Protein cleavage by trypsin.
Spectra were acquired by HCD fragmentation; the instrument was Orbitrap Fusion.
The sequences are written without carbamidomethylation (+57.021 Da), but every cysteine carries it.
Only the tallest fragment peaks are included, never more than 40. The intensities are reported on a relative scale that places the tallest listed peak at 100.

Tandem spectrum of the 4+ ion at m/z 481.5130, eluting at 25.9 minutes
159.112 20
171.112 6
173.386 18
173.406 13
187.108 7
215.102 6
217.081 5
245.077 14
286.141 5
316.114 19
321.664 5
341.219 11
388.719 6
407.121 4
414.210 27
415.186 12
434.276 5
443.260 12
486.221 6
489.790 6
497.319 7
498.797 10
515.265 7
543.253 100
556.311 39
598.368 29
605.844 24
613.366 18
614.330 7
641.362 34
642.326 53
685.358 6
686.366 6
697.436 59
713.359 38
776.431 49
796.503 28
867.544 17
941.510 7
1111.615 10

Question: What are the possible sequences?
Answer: RAADEVAVDEAVVTRPPK
Reliability: 0.99

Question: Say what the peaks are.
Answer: {"543.253": "b5", "697.436": "y6", "642.326": "b6", "556.311": "y10^2", "713.359": "b7", "641.362": "y12^2", "598.368": "y5", "796.503": "y7", "414.210": "b4", "605.844": "y11^2", "316.114": "int ADE", "867.544": "y8", "245.077": "int DE", "341.219": "y3", "498.797": "y9^2", "1111.615": "y10", "497.319": "y4", "187.108": "int VD-CO", "614.330": "a6", "171.112": "y3^2", "215.102": "int VD", "489.790": "y9-H2O^2", "217.081": "int DE-CO", "321.664": "b6^2", "434.276": "y8^2", "286.141": "int AVD"}

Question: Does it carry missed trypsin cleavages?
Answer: 1 skipped, after R1.

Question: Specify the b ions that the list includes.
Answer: b4, b5, b6 and b7.

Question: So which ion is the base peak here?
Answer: The peak at m/z 543.253 is assigned to b5, which represents the first 5 residues (RAADE), charge 1+.

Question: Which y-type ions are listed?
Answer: y3, y4, y5, y6, y7, y8, y9, y10, y11 and y12.